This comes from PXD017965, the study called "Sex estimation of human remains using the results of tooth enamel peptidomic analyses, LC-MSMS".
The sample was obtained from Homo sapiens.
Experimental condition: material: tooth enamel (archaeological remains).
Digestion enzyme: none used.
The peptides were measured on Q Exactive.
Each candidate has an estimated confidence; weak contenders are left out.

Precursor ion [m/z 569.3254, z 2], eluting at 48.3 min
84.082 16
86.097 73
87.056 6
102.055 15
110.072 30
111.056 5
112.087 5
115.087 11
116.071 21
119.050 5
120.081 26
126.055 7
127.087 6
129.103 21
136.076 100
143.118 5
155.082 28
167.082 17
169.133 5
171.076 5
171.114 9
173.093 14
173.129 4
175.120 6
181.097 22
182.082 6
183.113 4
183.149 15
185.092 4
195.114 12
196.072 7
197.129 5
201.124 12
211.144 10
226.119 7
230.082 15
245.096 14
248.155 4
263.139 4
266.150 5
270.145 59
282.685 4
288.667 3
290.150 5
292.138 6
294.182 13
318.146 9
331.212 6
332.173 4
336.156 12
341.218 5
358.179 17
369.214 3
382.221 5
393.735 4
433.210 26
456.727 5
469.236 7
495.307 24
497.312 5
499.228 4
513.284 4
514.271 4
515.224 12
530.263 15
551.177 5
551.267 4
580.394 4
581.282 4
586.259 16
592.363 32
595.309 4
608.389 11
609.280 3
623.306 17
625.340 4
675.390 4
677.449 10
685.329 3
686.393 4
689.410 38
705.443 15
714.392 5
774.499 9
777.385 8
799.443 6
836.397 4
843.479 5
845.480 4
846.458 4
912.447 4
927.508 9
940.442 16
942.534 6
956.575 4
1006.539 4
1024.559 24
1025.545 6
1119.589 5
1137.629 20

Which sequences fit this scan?
IPQRLPPPGY, probability 0.99

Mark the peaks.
[(136.08, "immonium Y"), (86.10, "immonium L/I"), (689.41, "internal-PQRLPP"), (433.21, "y(4)"), (495.31, "b(4)"), (1024.56, "y(9)"), (183.15, "a(2)"), (530.26, "y(5)"), (705.44, "b(6)"), (336.16, "y(3)"), (608.39, "b(5)"), (211.14, "b(2)"), (677.45, "a(6)"), (318.15, "y(3)-H2O"), (927.51, "y(8)"), (182.08, "y(1)"), (799.44, "y(7)"), (112.09, "immonium R-NH3"), (382.22, "internal-PQR"), (580.39, "a(5)"), (956.58, "b(9)")]

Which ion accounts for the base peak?
The annotation at m/z 136.076 is immonium Y, which stands for the immonium ion of tyrosine.